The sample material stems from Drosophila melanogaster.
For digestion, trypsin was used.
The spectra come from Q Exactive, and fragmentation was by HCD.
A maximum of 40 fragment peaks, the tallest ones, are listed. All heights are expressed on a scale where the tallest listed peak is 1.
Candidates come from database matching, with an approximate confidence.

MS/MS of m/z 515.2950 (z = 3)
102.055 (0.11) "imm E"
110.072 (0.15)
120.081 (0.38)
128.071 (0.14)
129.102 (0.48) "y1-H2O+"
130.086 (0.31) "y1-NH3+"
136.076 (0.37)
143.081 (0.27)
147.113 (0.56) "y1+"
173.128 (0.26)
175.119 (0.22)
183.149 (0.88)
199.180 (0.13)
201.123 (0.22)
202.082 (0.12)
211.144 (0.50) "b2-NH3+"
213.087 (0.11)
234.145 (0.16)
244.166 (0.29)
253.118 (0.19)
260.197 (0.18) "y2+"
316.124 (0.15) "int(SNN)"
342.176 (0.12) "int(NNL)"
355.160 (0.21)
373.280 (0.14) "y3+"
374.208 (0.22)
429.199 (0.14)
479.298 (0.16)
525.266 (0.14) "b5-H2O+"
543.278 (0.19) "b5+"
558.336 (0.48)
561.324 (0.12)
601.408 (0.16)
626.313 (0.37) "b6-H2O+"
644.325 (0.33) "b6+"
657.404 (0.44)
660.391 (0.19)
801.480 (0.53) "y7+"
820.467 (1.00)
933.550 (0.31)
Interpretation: KVDAETVSNNLLIK
Probability correct: 0.90
Also possible: none in contention
Modifications: none
Error: +0.9 ppm
Share of listed intensity explained: 36%
Bonds covered: 6 of 13
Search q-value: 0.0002
Source protein: ATP-dependent RNA helicase DDX42 (DmRH27, Q9VTC1)
Species: Drosophila melanogaster
Neutral mass: 1542.863 Da
Residues whose order the peaks leave open: K1-E5, S8-L11